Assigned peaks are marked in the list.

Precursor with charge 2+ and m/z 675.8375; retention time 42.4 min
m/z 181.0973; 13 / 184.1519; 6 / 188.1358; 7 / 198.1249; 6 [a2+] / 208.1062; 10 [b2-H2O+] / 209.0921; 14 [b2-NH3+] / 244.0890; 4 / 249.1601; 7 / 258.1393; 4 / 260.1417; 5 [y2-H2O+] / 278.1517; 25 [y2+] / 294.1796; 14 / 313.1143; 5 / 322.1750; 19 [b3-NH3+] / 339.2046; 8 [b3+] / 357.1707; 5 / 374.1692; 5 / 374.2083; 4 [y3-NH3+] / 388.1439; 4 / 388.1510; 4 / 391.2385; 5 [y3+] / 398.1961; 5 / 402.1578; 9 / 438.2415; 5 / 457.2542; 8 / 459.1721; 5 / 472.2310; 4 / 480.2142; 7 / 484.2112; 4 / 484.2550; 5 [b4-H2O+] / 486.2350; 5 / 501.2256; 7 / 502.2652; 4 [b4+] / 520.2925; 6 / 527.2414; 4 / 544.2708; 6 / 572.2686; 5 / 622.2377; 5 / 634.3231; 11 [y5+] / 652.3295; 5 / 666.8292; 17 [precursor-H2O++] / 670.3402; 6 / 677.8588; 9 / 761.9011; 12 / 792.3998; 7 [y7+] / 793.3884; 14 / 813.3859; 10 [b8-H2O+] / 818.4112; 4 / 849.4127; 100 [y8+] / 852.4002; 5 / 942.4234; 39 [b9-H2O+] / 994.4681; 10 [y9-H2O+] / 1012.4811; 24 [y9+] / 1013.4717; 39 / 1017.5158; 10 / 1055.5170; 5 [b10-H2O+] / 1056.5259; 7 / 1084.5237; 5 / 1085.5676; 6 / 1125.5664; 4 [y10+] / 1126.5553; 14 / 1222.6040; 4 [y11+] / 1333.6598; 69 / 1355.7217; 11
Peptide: QPIYGGTNEIMK
Reliability: confident, 99%
Formula: C59H95N15O19S; Share of listed intensity explained: 47%; Bond coverage: 8 of 11; Protein match: Long-chain specific acyl-CoA dehydrogenase, mitochondrial (Acadl, P15650); Position in protein: 408-419; Species: Rattus norvegicus; Precursor neutral mass: 1349.660 Da; Residues the ladder does not order: G6-T7, N8-E9, M11-K12

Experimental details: The biological source of the sample is Rattus norvegicus. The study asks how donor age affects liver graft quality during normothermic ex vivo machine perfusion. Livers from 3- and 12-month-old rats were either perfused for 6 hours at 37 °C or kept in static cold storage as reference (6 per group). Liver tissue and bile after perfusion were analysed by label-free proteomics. The enzyme used for digestion was trypsin. The instrument in this experiment was impact II.